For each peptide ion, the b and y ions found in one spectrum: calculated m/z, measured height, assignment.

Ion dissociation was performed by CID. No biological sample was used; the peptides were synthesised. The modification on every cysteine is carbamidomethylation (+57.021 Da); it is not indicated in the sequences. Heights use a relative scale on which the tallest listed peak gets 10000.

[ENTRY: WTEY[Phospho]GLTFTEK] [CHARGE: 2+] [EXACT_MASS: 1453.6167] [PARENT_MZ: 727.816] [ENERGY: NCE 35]
m/z | Abund | Ion
276.155 | 1100 | y2
288.134 | 1700 | b2
313.163 | 100 | y5++
369.705 | 300 | y6++
377.203 | 5098 | y3
398.216 | 200 | y7++
417.177 | 600 | b3
519.731 | 400 | y8++
524.271 | 5898 | y4
584.252 | 1899 | y9++
625.319 | 10000 | y5
634.776 | 2200 | y10++
660.207 | 2800 | b4
717.228 | 600 | b5
738.403 | 1000 | y6
795.425 | 6201 | y7
830.312 | 900 | b6
931.360 | 900 | b7
1038.454 | 6299 | y8
1078.428 | 900 | b8
1167.497 | 7300 | y9
1179.476 | 400 | b9
1268.545 | 2500 | y10
1308.518 | 1100 | b10

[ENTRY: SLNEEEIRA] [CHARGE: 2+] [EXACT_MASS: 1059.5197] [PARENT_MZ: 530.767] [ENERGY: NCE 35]
m/z | Abund | Ion
201.123 | 2100 | b2
246.156 | 3899 | y2
315.166 | 500 | b3
359.240 | 2100 | y3
430.709 | 7100 | y7++
444.209 | 1700 | b4
486.243 | 9102 | b8++
487.251 | 2400 | y8++
488.283 | 3301 | y4
573.251 | 900 | b5
617.325 | 4600 | y5
702.294 | 1000 | b6
746.368 | 2800 | y6
815.378 | 1700 | b7
860.411 | 10000 | y7

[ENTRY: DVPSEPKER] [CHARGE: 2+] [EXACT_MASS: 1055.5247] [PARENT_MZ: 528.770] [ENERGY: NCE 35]
m/z | Abund | Ion
175.119 | 100 | y1
215.103 | 200 | b2
373.196 | 100 | y6++
421.722 | 10000 | y7++
471.256 | 2600 | y8++
529.309 | 100 | y4
658.352 | 300 | y5
745.384 | 500 | y6
842.437 | 1500 | y7

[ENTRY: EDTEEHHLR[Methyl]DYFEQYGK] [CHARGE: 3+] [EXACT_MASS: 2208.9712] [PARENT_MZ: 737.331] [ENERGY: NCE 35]
m/z | Abund | Ion
346.124 | 290 | b3
367.198 | 870 | y3
439.667 | 290 | b7++
475.167 | 290 | b4
495.256 | 725 | y4
496.209 | 290 | b8++
525.232 | 145 | y8++
581.268 | 870 | b9++
604.210 | 580 | b5
610.291 | 1884 | y9++
624.299 | 725 | y5
638.781 | 2029 | b10++
666.833 | 5364 | y10++
720.313 | 1015 | b11++
735.362 | 580 | y11++
771.367 | 1305 | y6
793.847 | 435 | b12++
803.892 | 10000 | y12++
858.368 | 1449 | b13++
868.413 | 4929 | y13++
878.328 | 725 | b7
922.398 | 2174 | b14++
932.934 | 1160 | y14++
934.430 | 2610 | y7
983.458 | 2610 | y15++
991.412 | 725 | b8
1003.929 | 1015 | b15++
1032.440 | 4204 | b16++
1040.972 | 1305 | y16++
1049.457 | 1015 | y8
1161.528 | 145 | b9
1219.574 | 435 | y9
1276.555 | 145 | b10

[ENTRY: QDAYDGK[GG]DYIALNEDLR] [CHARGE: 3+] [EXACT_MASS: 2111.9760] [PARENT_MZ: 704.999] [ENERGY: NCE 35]
m/z | Abund | Ion
244.093 | 400 | b2
288.203 | 2700 | y2
315.130 | 500 | b3
380.203 | 400 | y6++
403.230 | 900 | y3
415.722 | 700 | y7++
446.693 | 100 | b7++
472.264 | 800 | y8++
478.193 | 700 | b4
504.207 | 300 | b8++
532.273 | 1700 | y4
553.796 | 700 | y9++
585.739 | 400 | b9++
593.220 | 1500 | b5
611.309 | 700 | y10++
642.281 | 2200 | b10++
646.315 | 7300 | y5
650.242 | 600 | b6
677.799 | 5200 | b11++
732.378 | 300 | y11++
734.341 | 600 | b12++
759.400 | 5801 | y6
760.889 | 3000 | y12++
791.363 | 700 | b13++
818.402 | 1300 | y13++
830.437 | 10000 | y7
855.884 | 200 | b14++
892.380 | 500 | b7
899.934 | 1700 | y14++
913.397 | 2500 | b15++
935.453 | 1600 | y15++
943.521 | 1801 | y8
969.939 | 1100 | b16++
992.966 | 3101 | y16++
1007.406 | 200 | b8
1106.584 | 500 | y9
1170.470 | 300 | b9
1221.611 | 300 | y10
1283.554 | 200 | b10
1354.591 | 100 | b11

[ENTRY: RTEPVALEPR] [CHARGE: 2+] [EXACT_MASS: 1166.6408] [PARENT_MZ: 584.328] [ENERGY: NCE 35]
m/z | Abund | Ion
175.119 | 400 | y1
258.156 | 200 | b2
272.172 | 5698 | y2
387.199 | 900 | b3
654.357 | 200 | b6
767.441 | 600 | b7
781.457 | 1899 | y7
896.484 | 10000 | b8
910.499 | 200 | y8
993.536 | 200 | b9
1011.547 | 500 | y9

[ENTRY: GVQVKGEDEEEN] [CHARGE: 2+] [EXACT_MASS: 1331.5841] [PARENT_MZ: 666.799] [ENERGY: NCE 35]
m/z | Abund | Ion
262.103 | 500 | y2
285.156 | 1000 | b3
384.224 | 1500 | b4
391.146 | 500 | y3
407.209 | 167 | b8++
471.730 | 500 | b9++
475.191 | 333 | y8++
512.319 | 1166 | b5
520.189 | 1666 | y4
524.725 | 500 | y9++
536.251 | 1833 | b10++
569.341 | 1666 | b6
588.754 | 3333 | y10++
600.773 | 10000 | b11++
635.216 | 5498 | y5
638.289 | 1833 | y11++
698.383 | 1166 | b7
813.410 | 1166 | b8
821.280 | 1666 | y7
942.453 | 1166 | b9
949.375 | 1166 | y8
1048.443 | 833 | y9
1071.495 | 2167 | b10
1176.501 | 333 | y10
1200.538 | 2333 | b11

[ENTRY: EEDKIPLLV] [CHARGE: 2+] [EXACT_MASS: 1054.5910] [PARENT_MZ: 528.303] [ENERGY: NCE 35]
m/z | Abund | Ion
231.170 | 2500 | y2
259.092 | 200 | b2
344.254 | 100 | y3
413.221 | 300 | b7++
441.307 | 10000 | y4
469.763 | 4700 | b8++
502.214 | 400 | b4
554.391 | 1000 | y5
615.298 | 1600 | b5
682.486 | 200 | y6
797.513 | 900 | y7
825.435 | 1400 | b7
938.519 | 1000 | b8